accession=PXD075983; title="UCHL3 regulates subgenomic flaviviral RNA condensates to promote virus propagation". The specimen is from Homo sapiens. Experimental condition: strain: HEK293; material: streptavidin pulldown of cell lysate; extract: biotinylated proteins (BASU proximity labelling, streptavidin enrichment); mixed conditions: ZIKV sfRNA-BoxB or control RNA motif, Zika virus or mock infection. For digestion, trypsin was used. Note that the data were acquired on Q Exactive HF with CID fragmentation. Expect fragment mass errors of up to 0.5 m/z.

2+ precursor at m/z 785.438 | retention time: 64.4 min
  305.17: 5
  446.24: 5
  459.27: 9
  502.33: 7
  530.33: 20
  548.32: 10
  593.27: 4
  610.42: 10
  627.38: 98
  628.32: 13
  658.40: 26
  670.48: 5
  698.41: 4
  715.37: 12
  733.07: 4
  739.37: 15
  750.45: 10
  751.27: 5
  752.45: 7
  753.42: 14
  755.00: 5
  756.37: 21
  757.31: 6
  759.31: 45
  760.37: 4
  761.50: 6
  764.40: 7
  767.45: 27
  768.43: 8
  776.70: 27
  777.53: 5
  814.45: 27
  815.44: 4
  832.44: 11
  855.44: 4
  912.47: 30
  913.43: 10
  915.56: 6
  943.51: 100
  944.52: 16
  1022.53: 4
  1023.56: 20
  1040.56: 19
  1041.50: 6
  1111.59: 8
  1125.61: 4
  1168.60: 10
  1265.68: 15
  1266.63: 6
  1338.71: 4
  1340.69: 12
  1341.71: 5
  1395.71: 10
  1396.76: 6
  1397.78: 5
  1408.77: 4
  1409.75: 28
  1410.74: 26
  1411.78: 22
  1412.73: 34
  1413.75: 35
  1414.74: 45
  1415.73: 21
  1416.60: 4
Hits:
1. (tmtpro)-PGAQGVEPQNLR | 0.99
Elemental formula: C61[13C]7H113N19[15N]2O21
Calculated monoisotopic mass: 1568.8595 Da
Share of listed intensity explained: 56%
Bonds covered: 6 of 11
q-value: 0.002
Protein: Transcriptional repressor p66-beta (GATAD2B, Q8WXI9)
Location: 229-240
Species: Homo sapiens
Measured neutral mass: 1568.861 Da
Assigned peaks:
y5 627.38
y6 756.37
y7 855.44
y8 912.47
y10 1111.59
b2 459.27
b4 658.40
b5 715.37
b6 814.45
b7 943.51
b11 1395.71
y5-NH3 610.42
y6-NH3 739.37
b5-NH3 698.41
b10-NH3 1265.68
a3 502.33
a7 915.56
y4 or b3 530.33
b8-NH3 or y9-NH3 1023.56
y9 or b8 1040.56
y11 or b9 1168.60
prec-H2O^2 776.70
y5+i 628.32
y6+i 757.31
b6+i 815.44
y8+i 913.43
b7+i 944.52
b10-NH3+i 1266.63
b11+i 1396.76